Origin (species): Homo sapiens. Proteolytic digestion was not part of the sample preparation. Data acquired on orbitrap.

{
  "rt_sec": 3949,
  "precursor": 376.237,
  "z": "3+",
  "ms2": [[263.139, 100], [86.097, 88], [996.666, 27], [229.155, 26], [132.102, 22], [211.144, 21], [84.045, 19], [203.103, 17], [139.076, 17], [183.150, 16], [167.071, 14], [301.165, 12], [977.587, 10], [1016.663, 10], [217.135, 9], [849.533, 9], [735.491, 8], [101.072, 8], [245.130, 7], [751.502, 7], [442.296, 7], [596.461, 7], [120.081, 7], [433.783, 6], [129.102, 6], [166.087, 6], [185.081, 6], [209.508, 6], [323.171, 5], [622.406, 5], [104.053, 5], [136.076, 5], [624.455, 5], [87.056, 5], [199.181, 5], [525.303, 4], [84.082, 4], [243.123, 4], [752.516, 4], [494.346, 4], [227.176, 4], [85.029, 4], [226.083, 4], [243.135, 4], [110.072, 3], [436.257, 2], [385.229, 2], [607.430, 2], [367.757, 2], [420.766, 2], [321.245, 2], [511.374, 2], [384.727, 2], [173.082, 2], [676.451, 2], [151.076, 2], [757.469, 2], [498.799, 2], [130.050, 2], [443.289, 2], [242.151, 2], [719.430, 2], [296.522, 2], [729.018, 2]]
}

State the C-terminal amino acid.
Leucine or isoleucine, i.e. L/I.

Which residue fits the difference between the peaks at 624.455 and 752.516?
Observed 128.061, residue mass 128.059, matched to glutamine (Q).

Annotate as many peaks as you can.
| m/z | ion |
|---|---|
| 132.102 | y1 |
| 511.374 | b4 |
| 624.455 | b5 |
| 752.516 | b6 |
| 433.783 | b7++ |
| 243.135 | y2-H2O |
| 494.346 | b4-NH3 |
| 607.430 | b5-NH3 |
| 735.491 | b6-NH3 |
| 367.757 | b6-H2O++ |
| 849.533 | b7-NH3 |
| 977.587 | b8-H2O |
| 596.461 | a5 |
| 84.045 | Imm-E-H2O |
| 84.082 | Imm-K-NH3 |
| 86.097 | Imm-L/I |
| 87.056 | Imm-N |
| 101.072 | Imm-Q |

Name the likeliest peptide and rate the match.
1. KRLLLQNEL (0.99)